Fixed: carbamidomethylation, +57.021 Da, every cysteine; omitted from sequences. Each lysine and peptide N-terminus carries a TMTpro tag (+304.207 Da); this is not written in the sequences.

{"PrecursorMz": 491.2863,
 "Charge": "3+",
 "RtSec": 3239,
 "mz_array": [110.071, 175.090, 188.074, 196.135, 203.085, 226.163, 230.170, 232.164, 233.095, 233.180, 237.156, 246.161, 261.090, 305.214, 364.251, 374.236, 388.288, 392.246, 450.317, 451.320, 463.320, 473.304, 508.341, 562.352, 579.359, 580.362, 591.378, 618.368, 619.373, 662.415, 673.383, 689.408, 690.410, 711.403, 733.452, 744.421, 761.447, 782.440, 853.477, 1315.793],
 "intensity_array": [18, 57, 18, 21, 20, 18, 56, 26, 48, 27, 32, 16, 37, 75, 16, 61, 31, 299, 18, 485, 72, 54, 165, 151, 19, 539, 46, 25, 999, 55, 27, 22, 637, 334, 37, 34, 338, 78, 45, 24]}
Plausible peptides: {"SVQAAMEK": "99%"}
Modifications: only the fixed ones | Chemical formula: C51[13C]14H112N12[15N]4O19S | Error: +0.6 ppm | Matched intensity: 89% | Protein: Delta(3,5)-Delta(2,4)-dienoyl-CoA isomerase, mitochondrial (Ech1, Q62651) | Residues: 309-316 | Order not fixed by the main ion series: V2-Q3
Explained peaks: 175.09 [AM-CO internal]; 203.09 [AM internal]; 226.16 [y1++]; 233.10 [ME-CO internal]; 261.09 [ME internal]; 305.21 [whole tag]; 364.25 [a1]; 392.25 [b1]; 451.32 [y1]; 463.32 [a2]; 473.30 [b2-H2O]; 562.35 [y2-H2O]; 580.36 [y2]; 591.38 [a3]; 619.37 [b3]; 662.42 [a4]; 673.38 [b4-NH3]; 690.41 [b4]; 711.40 [y3]; 733.45 [a5]; 744.42 [b5-NH3]; 761.45 [b5]; 782.44 [y4]; 853.48 [y5]

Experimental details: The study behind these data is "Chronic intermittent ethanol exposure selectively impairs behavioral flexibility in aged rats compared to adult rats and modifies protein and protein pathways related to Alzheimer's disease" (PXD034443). Sampled organism(s): Rattus norvegicus. Conditions of this sample: material: hippocampus; time: young adult (8 weeks old at start); tmt mix: ethanol gavage and water gavage rats; fraction: 4. Proteolytic enzyme: trypsin. Measurements were performed with Q Exactive HF as the instrument.